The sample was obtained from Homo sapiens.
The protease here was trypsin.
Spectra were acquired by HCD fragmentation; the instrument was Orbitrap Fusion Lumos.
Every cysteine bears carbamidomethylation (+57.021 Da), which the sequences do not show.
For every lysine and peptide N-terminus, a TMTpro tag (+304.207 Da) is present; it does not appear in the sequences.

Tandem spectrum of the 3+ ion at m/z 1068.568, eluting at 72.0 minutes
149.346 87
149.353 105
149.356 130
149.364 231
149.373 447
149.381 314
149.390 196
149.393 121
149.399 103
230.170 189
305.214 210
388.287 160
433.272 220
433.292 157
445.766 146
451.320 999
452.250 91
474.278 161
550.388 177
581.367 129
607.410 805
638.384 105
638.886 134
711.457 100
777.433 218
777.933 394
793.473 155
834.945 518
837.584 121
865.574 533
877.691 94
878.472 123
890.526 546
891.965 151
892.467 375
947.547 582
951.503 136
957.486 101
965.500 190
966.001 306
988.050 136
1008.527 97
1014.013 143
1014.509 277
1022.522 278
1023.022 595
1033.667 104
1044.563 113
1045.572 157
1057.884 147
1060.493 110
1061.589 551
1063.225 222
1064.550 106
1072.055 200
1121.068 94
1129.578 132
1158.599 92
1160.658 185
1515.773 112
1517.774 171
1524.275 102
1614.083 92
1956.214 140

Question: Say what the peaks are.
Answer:
451.32 → y1
550.39 → y2
607.41 → y3
793.47 → y5
890.53 → y6
445.77 → y6 2+
947.55 → y7
474.28 → y7 2+
1061.59 → y8
1160.66 → y9
433.27 → b1
865.57 → b2
433.29 → b2 2+
1033.67 → b4
581.37 → b5 2+
638.38 → b6 2+
777.43 → b8 2+
834.95 → b9 2+
891.97 → b10 2+
965.50 → b11 2+
1022.52 → b12 2+
1072.06 → b13 2+
1044.56 → y8-NH3
1014.01 → b12-NH3 2+
837.58 → a2
305.21 → intact tag
638.89 → b6 2+ M+1
777.93 → b8 2+ M+1
966.00 → b11 2+ M+1
1014.51 → b12-NH3 2+ M+1
1023.02 → b12 2+ M+1

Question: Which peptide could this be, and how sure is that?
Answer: QKPAQNYDDNFNVNGPGEGVK
Match confidence: high, 99%
Alternative assignments: none